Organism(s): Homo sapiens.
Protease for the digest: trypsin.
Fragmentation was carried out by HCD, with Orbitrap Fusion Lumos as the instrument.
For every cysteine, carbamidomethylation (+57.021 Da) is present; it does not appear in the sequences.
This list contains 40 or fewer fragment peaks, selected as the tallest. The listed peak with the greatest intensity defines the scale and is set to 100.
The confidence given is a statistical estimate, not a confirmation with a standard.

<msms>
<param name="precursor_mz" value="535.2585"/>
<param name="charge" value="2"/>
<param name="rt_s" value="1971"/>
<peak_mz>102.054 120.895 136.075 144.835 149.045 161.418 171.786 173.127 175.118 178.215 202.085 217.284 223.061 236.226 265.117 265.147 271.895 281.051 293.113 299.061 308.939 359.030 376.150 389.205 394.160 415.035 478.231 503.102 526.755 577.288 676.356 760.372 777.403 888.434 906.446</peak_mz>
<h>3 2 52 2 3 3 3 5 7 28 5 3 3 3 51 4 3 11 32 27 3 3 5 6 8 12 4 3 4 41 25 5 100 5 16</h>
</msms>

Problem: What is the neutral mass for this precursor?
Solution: Evaluating 2 × (m/z − 1.00728) gives 1068.502 Da.

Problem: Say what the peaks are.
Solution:
175.12 → y1
577.29 → y3
676.36 → y4
777.40 → y5
389.21 → y5++
906.45 → y6
293.11 → b2
394.16 → b3
760.37 → y5-NH3
888.43 → y6-H2O
376.15 → b3-H2O
265.12 → a2
102.05 → E immonium
136.08 → Y immonium

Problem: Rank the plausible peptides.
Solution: YETVCK(+114.04)R, 0.99

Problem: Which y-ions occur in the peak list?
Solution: y1, y3, y4, y5 and y6.

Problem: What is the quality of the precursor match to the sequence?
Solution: Against the calculated m/z of 535.2584, the error is +0.2 ppm.

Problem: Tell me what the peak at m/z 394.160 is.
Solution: You are looking at b3 at m/z 394.160, which corresponds to the first 3 residues (YET), charge 1+.

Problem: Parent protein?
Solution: E3 ubiquitin-protein ligase RNF213 (RNF213, Q63HN8), residues 2939 to 2945.